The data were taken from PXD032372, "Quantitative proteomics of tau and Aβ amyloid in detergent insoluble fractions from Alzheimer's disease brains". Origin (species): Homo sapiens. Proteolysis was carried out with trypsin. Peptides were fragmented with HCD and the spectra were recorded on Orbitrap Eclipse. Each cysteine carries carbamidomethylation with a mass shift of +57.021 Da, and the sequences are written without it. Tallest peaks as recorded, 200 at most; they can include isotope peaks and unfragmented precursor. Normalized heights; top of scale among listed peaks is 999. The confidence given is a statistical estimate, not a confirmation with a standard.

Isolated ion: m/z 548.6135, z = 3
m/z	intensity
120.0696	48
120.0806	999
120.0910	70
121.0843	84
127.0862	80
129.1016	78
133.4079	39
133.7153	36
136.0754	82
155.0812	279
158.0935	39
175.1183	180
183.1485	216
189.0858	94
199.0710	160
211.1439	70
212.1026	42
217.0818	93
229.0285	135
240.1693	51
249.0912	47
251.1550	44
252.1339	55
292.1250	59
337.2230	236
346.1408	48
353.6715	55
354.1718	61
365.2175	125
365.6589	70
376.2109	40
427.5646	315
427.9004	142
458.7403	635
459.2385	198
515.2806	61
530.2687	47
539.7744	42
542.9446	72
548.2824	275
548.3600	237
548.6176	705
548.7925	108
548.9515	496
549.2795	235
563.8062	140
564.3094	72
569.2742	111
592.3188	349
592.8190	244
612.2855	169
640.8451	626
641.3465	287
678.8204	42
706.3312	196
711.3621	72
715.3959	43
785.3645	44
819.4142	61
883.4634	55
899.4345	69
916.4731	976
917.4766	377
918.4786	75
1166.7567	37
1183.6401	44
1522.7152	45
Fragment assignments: imm. F = 120.0806, y7 = 916.4731, y7++ = 458.7403, y11++ = 640.8451, y7 isotope = 917.4766, y10++ = 592.3188, y11+++ = 427.5646, y11++ isotope = 641.3465, internal PG = 155.0812, y10++ isotope = 592.8190, internal PI-CO = 183.1485, y7++ isotope = 459.2385, y5 = 706.3312, y1 = 175.1183, b2-H2O = 199.0710, y11+++ isotope = 427.9004, y9++ = 563.8062, internal PGPI = 365.2175, y4 = 569.2742, a2 = 189.0858, b2 = 217.0818, imm. F isotope = 121.0843, internal PG-CO = 127.0862, y7 2nd isotope = 918.4786, y9++ isotope = 564.3094, internal PI = 211.1439, y7-NH3 = 899.4345, y8++ = 515.2806, y6 = 819.4142, y5++ = 353.6715, internal PGP = 252.1339, b3-H2O = 346.1408, y10 = 1183.6401, y1-NH3 = 158.0935
Best candidate: ESFPGPIPLHQHER - 99%
PTMs: none | Bonds covered: 10 of 13 | From protein: Zinc finger E-box-binding homeobox 2 (ZEB2, O60315) | Residues whose order the peaks leave open: E1-S2, Q11-E13